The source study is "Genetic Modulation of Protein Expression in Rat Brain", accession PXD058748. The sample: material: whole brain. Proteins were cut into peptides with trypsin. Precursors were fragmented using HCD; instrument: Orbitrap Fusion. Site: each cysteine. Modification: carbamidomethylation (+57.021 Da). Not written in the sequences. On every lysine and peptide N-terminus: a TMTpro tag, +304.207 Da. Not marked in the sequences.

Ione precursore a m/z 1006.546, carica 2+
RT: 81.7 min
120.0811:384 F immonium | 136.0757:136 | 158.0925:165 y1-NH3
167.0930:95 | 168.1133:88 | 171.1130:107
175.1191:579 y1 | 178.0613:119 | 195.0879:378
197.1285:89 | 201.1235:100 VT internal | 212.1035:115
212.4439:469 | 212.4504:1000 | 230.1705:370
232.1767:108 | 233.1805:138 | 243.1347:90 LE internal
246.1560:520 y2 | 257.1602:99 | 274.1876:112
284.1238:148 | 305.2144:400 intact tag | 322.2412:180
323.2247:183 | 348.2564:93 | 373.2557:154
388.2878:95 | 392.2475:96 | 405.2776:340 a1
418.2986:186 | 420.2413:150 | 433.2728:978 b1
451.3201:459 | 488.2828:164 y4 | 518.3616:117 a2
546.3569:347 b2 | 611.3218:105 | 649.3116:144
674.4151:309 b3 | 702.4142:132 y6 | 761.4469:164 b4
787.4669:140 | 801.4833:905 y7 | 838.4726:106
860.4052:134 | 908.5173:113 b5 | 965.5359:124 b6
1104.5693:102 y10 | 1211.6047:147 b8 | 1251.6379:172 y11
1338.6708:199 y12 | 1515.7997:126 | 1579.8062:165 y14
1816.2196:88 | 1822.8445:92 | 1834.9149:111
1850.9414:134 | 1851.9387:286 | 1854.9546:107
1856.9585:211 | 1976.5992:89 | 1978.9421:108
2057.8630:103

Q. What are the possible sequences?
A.
1. QLQSFGMDVTLLEAR (confidence 99%)